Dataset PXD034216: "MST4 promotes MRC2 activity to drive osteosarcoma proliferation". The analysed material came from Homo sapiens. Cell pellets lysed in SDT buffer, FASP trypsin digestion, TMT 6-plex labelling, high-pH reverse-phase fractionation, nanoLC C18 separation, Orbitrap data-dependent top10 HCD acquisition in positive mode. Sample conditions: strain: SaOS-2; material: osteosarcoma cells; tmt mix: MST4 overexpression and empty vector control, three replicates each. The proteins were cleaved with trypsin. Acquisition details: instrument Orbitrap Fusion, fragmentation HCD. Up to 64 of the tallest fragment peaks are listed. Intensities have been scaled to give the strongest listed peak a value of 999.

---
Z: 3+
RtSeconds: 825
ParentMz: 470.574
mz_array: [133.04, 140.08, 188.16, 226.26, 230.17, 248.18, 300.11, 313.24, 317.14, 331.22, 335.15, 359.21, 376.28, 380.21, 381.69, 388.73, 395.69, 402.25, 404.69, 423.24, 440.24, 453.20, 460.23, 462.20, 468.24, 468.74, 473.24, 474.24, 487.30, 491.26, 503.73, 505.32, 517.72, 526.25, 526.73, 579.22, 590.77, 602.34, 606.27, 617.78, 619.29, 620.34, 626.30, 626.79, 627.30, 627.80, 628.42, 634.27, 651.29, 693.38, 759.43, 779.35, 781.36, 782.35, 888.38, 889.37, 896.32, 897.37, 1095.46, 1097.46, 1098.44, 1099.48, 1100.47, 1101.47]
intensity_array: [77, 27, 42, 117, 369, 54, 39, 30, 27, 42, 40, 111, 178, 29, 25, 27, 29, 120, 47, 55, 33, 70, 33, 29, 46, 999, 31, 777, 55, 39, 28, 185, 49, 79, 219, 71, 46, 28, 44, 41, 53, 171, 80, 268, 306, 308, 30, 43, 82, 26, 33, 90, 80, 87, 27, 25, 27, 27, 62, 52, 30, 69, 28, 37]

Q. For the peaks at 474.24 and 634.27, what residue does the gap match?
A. Difference 160.03, in line with cysteine (C) with carbamidomethylation (residue mass 160.03).

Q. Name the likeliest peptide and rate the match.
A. (tmt)-EDC(cam)RDEK(tmt) [very high]

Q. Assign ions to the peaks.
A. 133.04 = imm(C(cam)), 230.17 = tag ion, 317.14 = internal C(cam)R, 331.22 = a1, 359.21 = b1, 376.28 = y1, 380.21 = y4-NH3(2+), 388.73 = y4(2+), 395.69 = b4(2+), 453.20 = b5(2+), 460.23 = y5-NH3(2+), 468.74 = y5(2+), 474.24 = b2, 487.30 = y2-H2O, 505.32 = y2, 517.72 = b6(2+), 526.25 = y6(2+), 602.34 = y3-H2O, 606.27 = a3, 620.34 = y3, 634.27 = b3, 759.43 = y4-NH3, 888.38 = b5-NH3